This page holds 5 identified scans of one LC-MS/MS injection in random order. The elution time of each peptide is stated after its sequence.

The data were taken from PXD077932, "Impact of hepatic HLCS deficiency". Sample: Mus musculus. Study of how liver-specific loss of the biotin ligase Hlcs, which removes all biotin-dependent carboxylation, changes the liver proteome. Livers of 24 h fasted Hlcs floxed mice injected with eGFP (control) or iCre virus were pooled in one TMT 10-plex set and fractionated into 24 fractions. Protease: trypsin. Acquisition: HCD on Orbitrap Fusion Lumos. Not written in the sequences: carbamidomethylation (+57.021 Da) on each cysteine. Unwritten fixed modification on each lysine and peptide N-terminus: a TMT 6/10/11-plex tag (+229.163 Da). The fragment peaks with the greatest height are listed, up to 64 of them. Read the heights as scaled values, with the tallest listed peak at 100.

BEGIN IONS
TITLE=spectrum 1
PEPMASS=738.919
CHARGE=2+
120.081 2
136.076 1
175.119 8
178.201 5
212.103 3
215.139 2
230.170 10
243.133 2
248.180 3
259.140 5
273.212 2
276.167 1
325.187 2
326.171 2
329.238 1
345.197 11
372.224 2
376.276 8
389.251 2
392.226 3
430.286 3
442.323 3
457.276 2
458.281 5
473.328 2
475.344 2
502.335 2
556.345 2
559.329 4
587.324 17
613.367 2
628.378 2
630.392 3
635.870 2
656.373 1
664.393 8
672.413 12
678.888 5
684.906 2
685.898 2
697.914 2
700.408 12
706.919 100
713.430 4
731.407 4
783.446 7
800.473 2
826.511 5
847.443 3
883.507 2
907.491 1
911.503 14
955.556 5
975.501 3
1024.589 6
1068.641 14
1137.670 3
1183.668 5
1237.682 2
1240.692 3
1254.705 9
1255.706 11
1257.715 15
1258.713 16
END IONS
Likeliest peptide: DLEIM[Oxidation]QILTR (99%)
Fragment matches:
* 175.119 = y1
* 276.167 = y2
* 389.251 = y3
* 502.335 = y4
* 630.392 = y5
* 345.197 = b1
* 458.281 = b2
* 587.324 = b3
* 700.408 = b4
* 847.443 = b5
* 975.501 = b6
* 259.140 = y2-NH3
* 372.224 = y3-NH3
* 613.367 = y5-NH3
* 713.430 = y6-CH4SO
* 826.511 = y7-CH4SO
* 955.556 = y8-CH4SO
* 1068.641 = y9-CH4SO
* 783.446 = b5-CH4SO
* 911.503 = b6-CH4SO
* 1024.589 = b7-CH4SO
* 1137.670 = b8-CH4SO
* 1183.668 = b8-H2O
* 430.286 = a2
* 559.329 = a3
* 672.413 = a4
* 706.919 = prec-CH4SO(2+)
* 230.170 = tag ion
Eluted at 52.5 min

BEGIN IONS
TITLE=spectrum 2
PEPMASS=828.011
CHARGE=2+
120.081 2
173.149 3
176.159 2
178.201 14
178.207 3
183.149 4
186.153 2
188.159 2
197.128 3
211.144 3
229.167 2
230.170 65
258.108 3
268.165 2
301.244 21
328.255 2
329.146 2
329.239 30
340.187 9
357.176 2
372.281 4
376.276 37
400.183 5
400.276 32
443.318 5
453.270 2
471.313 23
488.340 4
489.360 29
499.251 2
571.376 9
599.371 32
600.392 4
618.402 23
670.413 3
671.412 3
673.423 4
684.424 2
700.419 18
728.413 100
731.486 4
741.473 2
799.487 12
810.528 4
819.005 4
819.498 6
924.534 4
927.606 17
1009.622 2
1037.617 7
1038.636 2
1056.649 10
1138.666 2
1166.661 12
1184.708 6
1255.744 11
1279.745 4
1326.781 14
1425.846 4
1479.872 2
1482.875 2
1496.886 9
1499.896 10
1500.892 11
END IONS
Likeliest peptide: VAAQEVPIEIK (99%)
Fragment matches:
* 376.276 = y1
* 489.360 = y2
* 618.402 = y3
* 731.486 = y4
* 927.606 = y6
* 1056.649 = y7
* 1184.708 = y8
* 1255.744 = y9
* 1326.781 = y10
* 329.239 = b1
* 400.276 = b2
* 471.313 = b3
* 599.371 = b4
* 728.413 = b5
* 924.534 = b7
* 1037.617 = b8
* 1166.661 = b9
* 1279.745 = b10
* 600.392 = y3-H2O
* 810.528 = y5-H2O
* 1038.636 = y7-H2O
* 301.244 = a1
* 372.281 = a2
* 443.318 = a3
* 571.376 = a4
* 700.419 = a5
* 1009.622 = a8
* 1138.666 = a9
* 819.005 = prec-H2O(2+)
* 819.498 = prec-NH3(2+)
* 183.149 = PI-CO internal
* 197.128 = VP internal
* 211.144 = PI internal
* 258.108 = QE internal
* 329.146 = AQE internal
* 340.187 = PIE internal
* 357.176 = QEV internal
* 400.183 = AAQE internal
* 453.270 = PIEI internal
* 230.170 = tag ion
Eluted at 45.2 min

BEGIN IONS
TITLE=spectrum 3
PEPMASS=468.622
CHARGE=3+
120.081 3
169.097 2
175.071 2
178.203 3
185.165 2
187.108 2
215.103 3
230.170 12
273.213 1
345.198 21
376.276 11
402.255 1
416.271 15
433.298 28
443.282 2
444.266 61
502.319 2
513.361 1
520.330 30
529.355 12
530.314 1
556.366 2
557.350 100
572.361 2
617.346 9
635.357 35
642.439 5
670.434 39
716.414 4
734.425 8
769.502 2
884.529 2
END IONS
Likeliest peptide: DVIIVDSGK (99%)
Fragment matches:
* 376.276 = y1
* 433.298 = y2
* 520.330 = y3
* 635.357 = y4
* 734.425 = y5
* 345.198 = b1
* 444.266 = b2
* 557.350 = b3
* 670.434 = b4
* 769.502 = b5
* 884.529 = b6
* 502.319 = y3-H2O
* 617.346 = y4-H2O
* 716.414 = y5-H2O
* 416.271 = a2
* 529.355 = a3
* 642.439 = a4
* 187.108 = VD-CO internal
* 215.103 = VD internal
* 230.170 = tag ion
Eluted at 39.3 min

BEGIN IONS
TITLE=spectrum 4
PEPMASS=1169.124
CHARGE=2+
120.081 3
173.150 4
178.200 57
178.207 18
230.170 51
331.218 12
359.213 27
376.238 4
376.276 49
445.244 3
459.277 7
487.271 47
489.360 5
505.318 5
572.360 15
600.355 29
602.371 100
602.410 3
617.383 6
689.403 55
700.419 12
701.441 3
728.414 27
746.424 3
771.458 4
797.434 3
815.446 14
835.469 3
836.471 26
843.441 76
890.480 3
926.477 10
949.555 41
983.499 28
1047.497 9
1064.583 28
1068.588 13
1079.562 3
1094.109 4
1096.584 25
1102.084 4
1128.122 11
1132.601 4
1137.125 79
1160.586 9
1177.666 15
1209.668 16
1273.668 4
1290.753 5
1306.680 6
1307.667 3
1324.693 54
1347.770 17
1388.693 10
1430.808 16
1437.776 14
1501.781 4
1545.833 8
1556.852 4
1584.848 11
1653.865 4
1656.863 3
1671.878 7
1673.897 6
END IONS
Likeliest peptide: EQLQDM[Oxidation]GLIDLFSPEK (99%)
Fragment matches:
* 376.276 = y1
* 505.318 = y2
* 602.371 = y3
* 689.403 = y4
* 836.471 = y5
* 949.555 = y6
* 1064.583 = y7
* 1177.666 = y8
* 1290.753 = y9
* 1347.770 = y10
* 359.213 = b1
* 487.271 = b2
* 600.355 = b3
* 728.414 = b4
* 843.441 = b5
* 1047.497 = b7
* 1160.586 = b8
* 1273.668 = b9
* 1388.693 = b10
* 1501.781 = b11
* 1430.808 = y11-CH4SO
* 1545.833 = y12-CH4SO
* 1673.897 = y13-CH4SO
* 926.477 = b6-CH4SO
* 983.499 = b7-CH4SO
* 1096.584 = b8-CH4SO
* 1209.668 = b9-CH4SO
* 1324.693 = b10-CH4SO
* 1437.776 = b11-CH4SO
* 1584.848 = b12-CH4SO
* 1671.878 = b13-CH4SO
* 331.218 = a1
* 459.277 = a2
* 572.360 = a3
* 700.419 = a4
* 815.446 = a5
* 1137.125 = prec-CH4SO(2+)
* 445.244 = LFSP internal
* 120.081 = immonium F
* 230.170 = tag ion
Eluted at 64.1 min

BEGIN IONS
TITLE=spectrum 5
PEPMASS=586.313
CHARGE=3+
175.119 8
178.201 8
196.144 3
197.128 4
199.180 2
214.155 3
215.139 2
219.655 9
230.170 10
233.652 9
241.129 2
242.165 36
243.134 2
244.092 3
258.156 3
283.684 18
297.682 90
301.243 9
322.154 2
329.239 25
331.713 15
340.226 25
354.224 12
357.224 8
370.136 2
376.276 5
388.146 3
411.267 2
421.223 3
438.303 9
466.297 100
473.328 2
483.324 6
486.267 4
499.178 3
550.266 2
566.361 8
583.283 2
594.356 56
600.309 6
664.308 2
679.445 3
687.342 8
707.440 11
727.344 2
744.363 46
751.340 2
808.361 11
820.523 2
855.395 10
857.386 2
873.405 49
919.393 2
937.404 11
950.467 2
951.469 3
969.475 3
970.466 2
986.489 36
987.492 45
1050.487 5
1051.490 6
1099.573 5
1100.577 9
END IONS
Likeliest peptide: VHQILEGSNEVM[Oxidation]R (99%)
Fragment matches:
* 175.119 = y1
* 322.154 = y2
* 421.223 = y3
* 550.266 = y4
* 664.308 = y5
* 751.340 = y6
* 808.361 = y7
* 937.404 = y8
* 1050.487 = y9
* 329.239 = b1
* 466.297 = b2
* 233.652 = b2(2+)
* 594.356 = b3
* 297.682 = b3(2+)
* 707.440 = b4
* 354.224 = b4(2+)
* 820.523 = b5
* 258.156 = y2-CH4SO
* 357.224 = y3-CH4SO
* 486.267 = y4-CH4SO
* 600.309 = y5-CH4SO
* 687.342 = y6-CH4SO
* 744.363 = y7-CH4SO
* 873.405 = y8-CH4SO
* 919.393 = y8-H2O
* 986.489 = y9-CH4SO
* 1099.573 = y10-CH4SO
* 301.243 = a1
* 438.303 = a2
* 566.361 = a3
* 679.445 = a4
* 215.139 = LE-CO internal
* 243.134 = LE internal
* 244.092 = NE internal
* 388.146 = EGSN internal
* 230.170 = tag ion
Eluted at 28.4 min